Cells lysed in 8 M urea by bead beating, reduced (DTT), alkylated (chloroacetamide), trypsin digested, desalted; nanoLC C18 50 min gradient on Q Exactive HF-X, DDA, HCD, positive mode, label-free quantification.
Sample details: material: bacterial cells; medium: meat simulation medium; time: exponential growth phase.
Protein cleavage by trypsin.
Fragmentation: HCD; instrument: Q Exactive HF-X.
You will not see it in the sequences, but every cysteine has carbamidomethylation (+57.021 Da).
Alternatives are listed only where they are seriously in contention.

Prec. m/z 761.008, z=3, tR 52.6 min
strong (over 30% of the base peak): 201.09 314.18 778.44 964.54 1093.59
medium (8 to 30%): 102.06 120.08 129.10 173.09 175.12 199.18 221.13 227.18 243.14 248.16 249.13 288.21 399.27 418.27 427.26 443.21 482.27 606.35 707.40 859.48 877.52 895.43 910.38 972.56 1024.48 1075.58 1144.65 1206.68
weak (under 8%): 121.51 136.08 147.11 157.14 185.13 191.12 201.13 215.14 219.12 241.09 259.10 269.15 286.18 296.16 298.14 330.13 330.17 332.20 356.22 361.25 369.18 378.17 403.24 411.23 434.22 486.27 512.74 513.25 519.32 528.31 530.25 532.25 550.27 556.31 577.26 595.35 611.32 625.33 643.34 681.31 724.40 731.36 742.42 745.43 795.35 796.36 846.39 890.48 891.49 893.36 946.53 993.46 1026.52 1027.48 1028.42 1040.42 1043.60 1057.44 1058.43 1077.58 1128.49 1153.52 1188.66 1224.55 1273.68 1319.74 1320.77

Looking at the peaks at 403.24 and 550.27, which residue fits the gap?
Delta = 147.03; match: methionine (M) with oxidation (residue mass 147.04).

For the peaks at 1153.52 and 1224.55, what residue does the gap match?
The gap equals 71.03 and corresponds to alanine (A), which has a residue mass of 71.04.

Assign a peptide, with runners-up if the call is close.
LAEEHDTVEEAFDNMM[Oxidation]DIR
Certainty: probable, 95%
Also possible: LAEEHDTVEEAFDNM[Oxidation]MDIR, unlikely, 5%

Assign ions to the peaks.
314.18 -> b3, 120.08 -> immonium F, 910.38 -> y7, 288.21 -> y2, 1024.48 -> b9, 102.06 -> immonium E, 175.12 -> y1, 895.43 -> b8, 443.21 -> b4, 550.27 -> y4, 796.36 -> b7, 1153.52 -> b10, 1224.55 -> b11, 577.26 -> b10(2+), 846.39 -> y7-CH4SO, 795.35 -> y6, 185.13 -> b2, 286.18 -> a3, 681.31 -> y5, 993.46 -> y8-CH4SO, 1040.42 -> y8-NH3, 330.13 -> internal AEE, 157.14 -> a2, 403.24 -> y3, 731.36 -> y6-CH4SO, 1128.49 -> y9, 512.74 -> b9(2+), 532.25 -> y4-H2O, 486.27 -> y4-CH4SO, 296.16 -> b3-H2O, 893.36 -> y7-NH3
Probably co-isolated: AELIESVATSTGLTK, 2+, precursor 760.42. Ions: 147.11 -> y1, 201.09 -> b2, 248.16 -> y2, 361.25 -> y3, 418.27 -> y4, 427.26 -> b4, 519.32 -> y5, 556.31 -> b5, 606.35 -> y6, 643.34 -> b6, 707.40 -> y7, 778.44 -> y8, 964.54 -> y10, 1093.59 -> y11, 1206.68 -> y12